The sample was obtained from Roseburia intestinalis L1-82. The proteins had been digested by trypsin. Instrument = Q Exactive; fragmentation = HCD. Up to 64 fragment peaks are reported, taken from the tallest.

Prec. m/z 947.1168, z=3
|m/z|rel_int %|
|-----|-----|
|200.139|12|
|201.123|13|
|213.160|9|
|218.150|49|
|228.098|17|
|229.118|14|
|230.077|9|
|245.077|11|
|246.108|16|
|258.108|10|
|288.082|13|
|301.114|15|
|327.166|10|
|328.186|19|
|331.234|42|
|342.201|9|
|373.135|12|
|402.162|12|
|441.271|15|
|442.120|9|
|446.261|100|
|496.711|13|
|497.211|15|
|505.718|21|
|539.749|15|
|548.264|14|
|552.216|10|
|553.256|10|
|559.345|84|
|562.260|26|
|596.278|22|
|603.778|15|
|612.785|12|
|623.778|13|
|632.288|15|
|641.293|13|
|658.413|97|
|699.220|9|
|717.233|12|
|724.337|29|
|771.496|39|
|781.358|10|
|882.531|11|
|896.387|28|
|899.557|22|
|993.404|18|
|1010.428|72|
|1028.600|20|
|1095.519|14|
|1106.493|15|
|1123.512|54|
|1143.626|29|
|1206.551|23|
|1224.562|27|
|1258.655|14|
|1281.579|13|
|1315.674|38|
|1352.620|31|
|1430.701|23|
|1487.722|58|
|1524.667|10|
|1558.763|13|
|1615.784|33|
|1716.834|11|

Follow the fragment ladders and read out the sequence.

The precursor's neutral mass is 2838.329 Da, given m/z 947.1168 and charge 3+.

Stepping through the y ions from the C-terminus, beginning from water plus a proton (19.018):
y2 218.150: +199.132 = a mass that would fit A + K
y3 331.234: +113.084 = L/I
y4 446.261: +115.027 = D
y5 559.345: +113.084 = L/I
y6 658.413: +99.068 = V
y7 771.496: +113.083 = L/I
y8 899.557: +128.061 = Q
y9 1028.600: +129.043 = E
y10 1143.626: +115.026 = D
y11 1258.655: +115.029 = D
y12 1315.674: +57.019 = G
y13 1430.701: +115.027 = D
y14 1487.722: +57.021 = G
y15 1558.763: +71.041 = A
y16 1615.784: +57.021 = G
y17 1716.834: +101.050 = T
The last y ion falls 1122.50 short of MH+, which corresponds to a stretch of undetermined residues

The b series goes from the N-terminus, and its starting value is a proton (1.007):
b? 246.108: +245.101 = a mass that would fit M + N
b? 596.278: +350.170 = a stretch of undetermined residues
b? 724.337: +128.059 = Q
b? 781.358: +57.021 = G
b? 896.387: +115.029 = D
b? 1010.428: +114.041 = N
b? 1123.512: +113.084 = L/I
b? 1224.562: +101.050 = T
b? 1281.579: +57.017 = G
b? 1352.620: +71.041 = A
b? 1524.667: +172.047 = a mass that would fit D + G

Putting the steps together: [245.101][350.170]QGDNLTGAGDGDDEQLVLDL[199.132]. This is not a full sequence. Each L may be isoleucine.

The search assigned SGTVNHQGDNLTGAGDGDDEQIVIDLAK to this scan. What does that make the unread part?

SGT weighs 245.101, for the gap of 245.101.
VNH weighs 350.170, for the gap of 350.170.
AK weighs 199.132, for the gap of 199.132.
Total: 2838.327 Da calculated, 2838.329 Da from the precursor.

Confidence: 99%
Explained peaks:
  200.139 y2-H2O
  201.123 y2-NH3
  213.160 IV internal
  218.150 y2
  228.098 b3-H2O
  229.118 ID internal
  230.077 DN internal
  245.077 DE internal
  246.108 b3
  258.108 EQ internal
  288.082 DGD internal
  301.114 QGD internal
  327.166 b4-H2O
  328.186 VID internal
  331.234 y3
  342.201 IDL internal
  373.135 DEQ internal
  441.271 IVID internal
  446.261 y4
  496.711 b10-H2O^2
  497.211 b10-H2O^2 13C
  505.718 b10^2
  553.256 b11-H2O^2
  559.345 y5
  562.260 b11^2
  596.278 b6
  603.778 b12-H2O^2
  612.785 b12^2
  632.288 b13-H2O^2
  641.293 b13^2
  658.413 y6
  724.337 b7
  771.496 y7
  781.358 b8
  882.531 y8-NH3
  896.387 b9
  899.557 y8
  993.404 b10-NH3
  1010.428 b10
  1028.600 y9
  1095.519 a11
  1106.493 b11-NH3
  1123.512 b11
  1143.626 y10
  1206.551 b12-H2O
  1224.562 b12
  1258.655 y11
  1281.579 b13
  1315.674 y12
  1352.620 b14
  1430.701 y13
  1487.722 y14
  1524.667 b16
  1558.763 y15
  1615.784 y16
  1716.834 y17